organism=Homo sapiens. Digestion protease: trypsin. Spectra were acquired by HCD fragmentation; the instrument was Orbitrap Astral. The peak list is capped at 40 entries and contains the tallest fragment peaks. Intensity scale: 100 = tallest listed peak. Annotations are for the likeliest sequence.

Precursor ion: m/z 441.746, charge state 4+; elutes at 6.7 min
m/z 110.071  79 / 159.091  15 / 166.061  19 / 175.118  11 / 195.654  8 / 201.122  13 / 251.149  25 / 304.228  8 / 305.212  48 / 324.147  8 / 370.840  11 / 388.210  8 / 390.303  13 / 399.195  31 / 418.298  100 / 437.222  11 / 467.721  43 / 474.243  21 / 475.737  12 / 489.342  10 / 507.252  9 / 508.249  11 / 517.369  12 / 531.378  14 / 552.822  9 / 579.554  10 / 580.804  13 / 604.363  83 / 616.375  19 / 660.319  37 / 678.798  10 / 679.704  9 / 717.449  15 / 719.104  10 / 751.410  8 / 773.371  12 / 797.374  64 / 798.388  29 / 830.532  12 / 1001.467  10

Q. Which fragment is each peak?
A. imm H (110.07); imm W (159.09); y1 (175.12); internal IH (251.15); whole tag (305.21); internal HW (324.15); internal IHH (388.21); a1 (390.30); y6^2+ (399.20); b1 (418.30); y7^2+ (467.72); y4 (474.24); b2 (489.34); b7^2+ (552.82); y9^2+ (580.80); b3 (604.36); y5 (660.32); b4 (717.45); y6 (797.37); b5 (830.53)

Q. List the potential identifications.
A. (tmtpro)-LADIIHHWNANR, probability 99%

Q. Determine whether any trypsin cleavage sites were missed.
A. No missed sites.

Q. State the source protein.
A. Afadin (AFDN, P55196), residues 13 to 24.

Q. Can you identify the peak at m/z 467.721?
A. The ion y7^2+ accounts for m/z 467.721: the last 7 residues (HHWNANR), charge 2+.

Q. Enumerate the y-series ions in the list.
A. y1, y4, y5, y6, y7 and y9.